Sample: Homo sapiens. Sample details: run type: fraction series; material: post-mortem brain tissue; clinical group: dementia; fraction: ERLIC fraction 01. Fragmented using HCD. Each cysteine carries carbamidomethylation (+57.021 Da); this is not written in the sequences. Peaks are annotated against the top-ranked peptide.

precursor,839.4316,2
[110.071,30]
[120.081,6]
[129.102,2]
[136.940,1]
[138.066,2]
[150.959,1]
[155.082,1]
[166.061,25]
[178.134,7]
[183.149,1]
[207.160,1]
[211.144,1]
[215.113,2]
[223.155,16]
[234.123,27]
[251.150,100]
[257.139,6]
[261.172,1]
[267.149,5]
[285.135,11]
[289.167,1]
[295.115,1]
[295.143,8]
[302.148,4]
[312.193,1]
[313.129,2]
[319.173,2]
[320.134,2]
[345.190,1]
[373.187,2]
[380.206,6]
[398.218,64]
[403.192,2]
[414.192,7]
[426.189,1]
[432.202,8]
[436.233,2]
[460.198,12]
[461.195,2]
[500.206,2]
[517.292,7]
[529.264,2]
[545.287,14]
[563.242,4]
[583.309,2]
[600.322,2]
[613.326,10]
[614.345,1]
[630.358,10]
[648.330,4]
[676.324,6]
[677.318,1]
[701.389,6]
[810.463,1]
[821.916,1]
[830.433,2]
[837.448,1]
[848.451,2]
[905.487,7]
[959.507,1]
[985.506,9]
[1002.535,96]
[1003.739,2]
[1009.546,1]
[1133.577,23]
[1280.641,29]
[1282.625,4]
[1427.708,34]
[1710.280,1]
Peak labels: y3 = 319.173, y6 = 630.358, y7 = 701.389, y8 = 848.451, y9 = 905.487, y10 = 1002.535, y11 = 1133.577, y12 = 1280.641, y13 = 1427.708, b2 = 251.150, b3 = 398.218, b4 = 545.287, b5 = 676.324, y2-NH3 = 215.113, y3-NH3 = 302.148, y4-NH3 = 403.192, y6-NH3 = 613.326, y10-NH3 = 985.506, b3-H2O = 380.206, a2 = 223.155, a4 = 517.292, a5 = 648.330, parent-H2O++ = 830.433, internal-PG = 155.082, internal-PL-CO = 183.149, internal-PL = 211.144, internal-HF-CO = 257.139, internal-FF-CO = 267.149, internal-HF = 285.135, internal-FF = 295.143, internal-PLT = 312.193, internal-TSR = 345.190, internal-PGFA = 373.187, internal-HFF = 432.202, internal-HFFM = 563.242, immonium H = 110.071, immonium F = 120.081
Plausible peptides:
* LHFFMPGFAPLTSRG (99%)
Modifications: none
Molecular formula: C80H116N20O18S
Mass error: -0.6 ppm
Backbone bonds with an ion: 9 of 14
Order not shown by the fragments: L1-H2, P10-T12, S13-G15